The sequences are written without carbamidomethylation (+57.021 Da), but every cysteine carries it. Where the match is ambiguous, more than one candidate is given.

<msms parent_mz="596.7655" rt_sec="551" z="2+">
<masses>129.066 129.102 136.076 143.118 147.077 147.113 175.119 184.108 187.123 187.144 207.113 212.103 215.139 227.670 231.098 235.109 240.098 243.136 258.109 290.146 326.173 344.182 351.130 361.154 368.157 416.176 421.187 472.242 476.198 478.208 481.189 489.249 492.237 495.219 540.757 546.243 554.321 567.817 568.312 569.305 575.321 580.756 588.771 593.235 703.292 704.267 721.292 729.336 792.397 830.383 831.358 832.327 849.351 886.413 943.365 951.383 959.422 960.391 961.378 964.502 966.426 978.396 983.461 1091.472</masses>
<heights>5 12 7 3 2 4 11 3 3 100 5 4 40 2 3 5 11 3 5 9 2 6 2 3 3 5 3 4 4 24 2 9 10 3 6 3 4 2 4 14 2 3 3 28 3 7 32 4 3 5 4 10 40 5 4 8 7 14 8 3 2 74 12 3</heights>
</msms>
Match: TLEQQDGMDR
Conf.: 99%
Modifications: none; Formula: C46H77N15O20S; Calculated mass: 1191.5190 Da; Error: -2.1 ppm; Share of listed intensity explained: 69%; Cleavages seen: 9 of 9; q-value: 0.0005; From protein: Integrin beta-2 (ITGB2, P05107); Residues: 675-684; Organism: Homo sapiens
Peaks accounted for: {"175.119": "y1", "290.146": "y2", "421.187": "y3", "478.208": "y4", "593.235": "y5", "721.292": "y6", "361.154": "y6^2", "849.351": "y7", "978.396": "y8", "1091.472": "y9", "546.243": "y9^2", "215.139": "b2", "344.182": "b3", "472.242": "b4", "704.267": "y6-NH3", "832.327": "y7-NH3", "416.176": "y7-H2O^2", "960.391": "y8-H2O", "481.189": "y8-NH3^2", "326.173": "b3-H2O", "187.144": "a2", "240.098": "EQ-H2O internal", "243.136": "LE internal", "258.109": "EQ internal"}

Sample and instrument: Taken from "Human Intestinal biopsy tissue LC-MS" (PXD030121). Sample organism: Homo sapiens. Proteomic analysis of colon biopsy tissue from ulcerative colitis patients, comparing responders and non-responders to infliximab, and severe versus mild disease without infliximab history. The aim is to identify candidate drug targets and predictors of non-response to infliximab. Sample details: material: colon biopsy tissue; clinical group: severe ulcerative colitis; treatment: none (no infliximab history). The peptides result from digestion with trypsin. Note that the data were acquired on Orbitrap Exploris 480 with HCD fragmentation.